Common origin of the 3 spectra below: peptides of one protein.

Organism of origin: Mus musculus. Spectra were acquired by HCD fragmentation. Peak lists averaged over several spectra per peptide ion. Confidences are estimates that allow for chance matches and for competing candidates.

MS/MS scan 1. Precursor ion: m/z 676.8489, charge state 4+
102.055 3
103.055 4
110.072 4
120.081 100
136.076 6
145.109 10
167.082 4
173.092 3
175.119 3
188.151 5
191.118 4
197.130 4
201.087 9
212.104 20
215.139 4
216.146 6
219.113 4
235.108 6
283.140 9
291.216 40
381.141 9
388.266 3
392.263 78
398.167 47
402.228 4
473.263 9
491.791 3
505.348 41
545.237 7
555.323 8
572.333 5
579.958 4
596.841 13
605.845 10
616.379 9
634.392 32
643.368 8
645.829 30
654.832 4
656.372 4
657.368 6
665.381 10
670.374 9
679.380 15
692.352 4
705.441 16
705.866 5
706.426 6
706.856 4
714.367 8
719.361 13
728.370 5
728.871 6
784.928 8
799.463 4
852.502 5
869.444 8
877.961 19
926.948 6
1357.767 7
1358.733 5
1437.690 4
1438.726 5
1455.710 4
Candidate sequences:
* (itraq4)-AWAVARLS(ph)QTFPNADFAEITK(itraq4): 0.95
Peak labels: E immonium at 102.055; F immonium at 120.081; intact tag at 145.109; int(AE-CO) at 173.092; a1 at 188.151; int(FA-CO) at 191.118; int(IT-H2O) at 197.130; int(AE) at 201.087; int(PN) at 212.104; int(IT) at 215.139; b1 at 216.146; int(FA) at 219.113; int(PNA) at 283.140; y1 at 291.216; y2 at 392.263; int(PNAD) at 398.167; b2 at 402.228; b3 at 473.263; y3 at 505.348; int(PNADF) at 545.237; b9-H3PO4++ at 555.323; b4 at 572.333; b10-H3PO4++ at 605.845; y4-H2O at 616.379; y4 at 634.392; b5 at 643.368; b10-H2O++ at 645.829; b10++ at 654.832; b11-H3PO4++ at 679.380; b11-H2O++ at 719.361; b11++ at 728.370; b11++ 13C at 728.871; b13-H3PO4++ at 784.928; b6 at 799.463; y6 at 852.502; b14++ at 869.444; b15-H3PO4++ at 877.961; b15++ at 926.948; b11-H3PO4 at 1357.767; b11 at 1455.710

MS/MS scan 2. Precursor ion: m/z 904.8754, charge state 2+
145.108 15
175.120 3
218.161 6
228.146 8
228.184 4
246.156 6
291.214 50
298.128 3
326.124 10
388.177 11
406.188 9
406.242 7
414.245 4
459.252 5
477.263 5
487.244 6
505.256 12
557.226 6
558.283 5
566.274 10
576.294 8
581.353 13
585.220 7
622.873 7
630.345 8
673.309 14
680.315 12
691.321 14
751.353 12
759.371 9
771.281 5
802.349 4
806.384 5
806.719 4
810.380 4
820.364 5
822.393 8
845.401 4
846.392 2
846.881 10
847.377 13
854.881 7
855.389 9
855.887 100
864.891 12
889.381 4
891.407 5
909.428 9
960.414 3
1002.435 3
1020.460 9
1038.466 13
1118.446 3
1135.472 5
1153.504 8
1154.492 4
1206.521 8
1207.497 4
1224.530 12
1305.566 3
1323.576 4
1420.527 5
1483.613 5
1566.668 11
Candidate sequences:
* (itraq4)-T(ph)C(cam)VADESAANC(cam)DK(itraq4): 0.90
* (itraq4)-TC(cam)VADES(ph)AANC(cam)DK(itraq4): 0.10
Peak labels (top candidate): intact tag at 145.108; y1 at 291.214; a1 at 298.128; b1 at 326.124; b2-H3PO4 at 388.177; y2 at 406.242; b3-H3PO4 at 487.244; a3 at 557.226; b4-H3PO4 at 558.283; y3 at 566.274; b3 at 585.220; b5-H3PO4 at 673.309; y4 at 680.315; y5 at 751.353; b5 at 771.281; b6-H3PO4 at 802.349; y6 at 822.393; precursor-H3PO4++ at 855.887; b7-H3PO4 at 889.381; y7-H2O at 891.407; y7 at 909.428; b8-H3PO4 at 960.414; y8-H2O at 1020.460; y8 at 1038.466; y9-H2O at 1135.472; y9 at 1153.504; y9 13C at 1154.492; y10-H2O at 1206.521; y10-NH3 at 1207.497; y10 at 1224.530; y12 at 1483.613

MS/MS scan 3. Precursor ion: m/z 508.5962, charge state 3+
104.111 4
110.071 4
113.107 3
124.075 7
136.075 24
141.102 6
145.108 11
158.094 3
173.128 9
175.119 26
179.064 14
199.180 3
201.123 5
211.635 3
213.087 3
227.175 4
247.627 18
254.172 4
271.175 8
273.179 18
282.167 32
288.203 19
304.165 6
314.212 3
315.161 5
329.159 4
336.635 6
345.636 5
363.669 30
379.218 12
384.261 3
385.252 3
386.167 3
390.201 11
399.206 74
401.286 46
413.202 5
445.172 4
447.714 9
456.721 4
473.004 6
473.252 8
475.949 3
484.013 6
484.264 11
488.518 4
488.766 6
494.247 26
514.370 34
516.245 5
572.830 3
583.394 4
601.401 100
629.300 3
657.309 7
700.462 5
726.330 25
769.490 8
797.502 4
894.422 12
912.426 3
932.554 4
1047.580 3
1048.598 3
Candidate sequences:
* (itraq4)-HPDYS(ph)VSLLLR: 0.99
Peak labels: H immonium at 110.071; Y immonium at 136.075; intact tag at 145.108; y1-NH3 at 158.094; int(SL-CO) at 173.128; y1 at 175.119; int(LL-CO) at 199.180; int(SL) at 201.123; int(PD) at 213.087; int(LL) at 227.175; b3++ at 247.627; a1 at 254.172; y2-NH3 at 271.175; b1 at 282.167; y2 at 288.203; int(SLL) at 314.212; b4++ at 329.159; b5-H3PO4++ at 363.669; b2 at 379.218; y3-NH3 at 384.261; y7-H3PO4++ at 385.252; y3 at 401.286; b6-H3PO4++ at 413.202; b7-H3PO4++ at 456.721; b3 at 494.247; y4 at 514.370; y5-H2O at 583.394; y5 at 601.401; b4 at 657.309; b5-H3PO4 at 726.330; y7-H3PO4 at 769.490; b7-H3PO4 at 912.426; y8-H3PO4 at 932.554; y9-H3PO4 at 1047.580; y9-H3PO4 13C at 1048.598

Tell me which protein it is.
Albumin (Alb, P07724).

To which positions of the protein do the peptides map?
TCVADESAANCDK (76-88), AWAVARLSQTFPNADFAEITK (237-257), HPDYSVSLLLR (362-372).

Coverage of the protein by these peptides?
Residues covered: 45; residues in the protein: 608; coverage: 7%.